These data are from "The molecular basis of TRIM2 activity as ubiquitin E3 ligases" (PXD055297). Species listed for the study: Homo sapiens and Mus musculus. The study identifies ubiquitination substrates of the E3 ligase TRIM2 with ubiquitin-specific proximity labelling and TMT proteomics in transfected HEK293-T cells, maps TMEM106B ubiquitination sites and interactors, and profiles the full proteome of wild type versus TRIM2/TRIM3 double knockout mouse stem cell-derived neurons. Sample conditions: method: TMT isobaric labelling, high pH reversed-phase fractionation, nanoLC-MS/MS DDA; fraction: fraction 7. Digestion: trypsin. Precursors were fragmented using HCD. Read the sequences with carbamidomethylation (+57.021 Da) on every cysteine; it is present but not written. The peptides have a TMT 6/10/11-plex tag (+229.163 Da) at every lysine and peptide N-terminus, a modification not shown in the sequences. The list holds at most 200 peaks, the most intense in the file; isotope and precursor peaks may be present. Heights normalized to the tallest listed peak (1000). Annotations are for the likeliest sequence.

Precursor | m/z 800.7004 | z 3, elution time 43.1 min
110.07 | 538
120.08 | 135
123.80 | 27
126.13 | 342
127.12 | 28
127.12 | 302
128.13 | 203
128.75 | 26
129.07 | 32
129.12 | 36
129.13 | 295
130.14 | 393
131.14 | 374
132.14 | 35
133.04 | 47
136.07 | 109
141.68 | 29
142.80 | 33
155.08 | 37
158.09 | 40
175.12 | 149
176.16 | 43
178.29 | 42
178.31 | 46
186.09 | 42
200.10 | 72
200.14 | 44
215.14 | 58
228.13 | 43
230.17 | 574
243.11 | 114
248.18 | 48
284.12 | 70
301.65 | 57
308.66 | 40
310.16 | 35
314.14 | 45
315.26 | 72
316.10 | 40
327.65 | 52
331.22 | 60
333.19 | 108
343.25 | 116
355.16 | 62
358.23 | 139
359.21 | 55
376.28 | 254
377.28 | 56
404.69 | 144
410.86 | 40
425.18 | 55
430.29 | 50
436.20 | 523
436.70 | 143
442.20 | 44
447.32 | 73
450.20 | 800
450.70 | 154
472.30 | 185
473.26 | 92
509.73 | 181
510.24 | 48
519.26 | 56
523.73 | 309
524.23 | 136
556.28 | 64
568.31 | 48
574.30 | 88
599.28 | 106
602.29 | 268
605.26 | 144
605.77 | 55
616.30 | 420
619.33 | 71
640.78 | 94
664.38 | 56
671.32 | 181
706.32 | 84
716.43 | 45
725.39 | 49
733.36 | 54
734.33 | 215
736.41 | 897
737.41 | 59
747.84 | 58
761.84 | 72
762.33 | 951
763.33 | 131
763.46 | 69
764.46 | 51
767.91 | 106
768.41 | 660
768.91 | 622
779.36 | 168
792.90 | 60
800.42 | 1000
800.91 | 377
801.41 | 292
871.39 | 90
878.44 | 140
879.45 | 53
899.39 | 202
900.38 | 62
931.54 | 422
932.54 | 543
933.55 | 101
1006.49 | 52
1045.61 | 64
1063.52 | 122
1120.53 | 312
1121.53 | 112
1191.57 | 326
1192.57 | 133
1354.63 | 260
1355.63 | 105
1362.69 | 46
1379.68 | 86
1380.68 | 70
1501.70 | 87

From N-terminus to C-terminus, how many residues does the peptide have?
19 residues long.

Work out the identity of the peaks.
y1	175.12
y3	333.19
y5	519.26
y6	616.30
y6^2	308.66
y7	779.36
y8	878.44
y9	1006.49
y10	1063.52
y11	1120.53
y12	1191.57
y13	1354.63
y14	1501.70
b1	359.21
b2	473.26
b3	602.29
b4	762.33
b5	899.39
b5^2	450.20
b6^2	523.73
b7^2	605.26
b8^2	640.78
b11^2	761.84
y1-NH3	158.09
y6-NH3	599.28
a1	331.22
a3	574.30
a4	734.33
a5	871.39
int AG	129.07
int PG	155.08
int GQ	186.09
int QV-CO	200.14
int QV	228.13
int GGQ	243.11
int PGE	284.12
int AGGQ	314.14
int PGEA	355.16
Imm-H	110.07
Imm-F	120.08
Imm-C(cam)	133.04
Imm-Y	136.07
cleaved tag	230.17
reporter ion	126.13
reporter ion	127.12
reporter ion	128.13
reporter ion	129.13
reporter ion	130.14
reporter ion	131.14
reporter ion 13C	132.14
b5^2 13C	450.70
b6^2 13C	524.23
b7^2 13C	605.77
b4 13C	763.33
y11 13C	1121.53
y12 13C	1192.57
y13 13C	1355.63

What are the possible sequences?
ENECHFYAGGQVYPGEASR
Probability correct: 0.99

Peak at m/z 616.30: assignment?
You are looking at y6 at m/z 616.30, which corresponds to the last 6 residues (PGEASR), charge 1+.

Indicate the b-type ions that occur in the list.
b1, b2, b3, b4, b5, b6, b7, b8 and b11.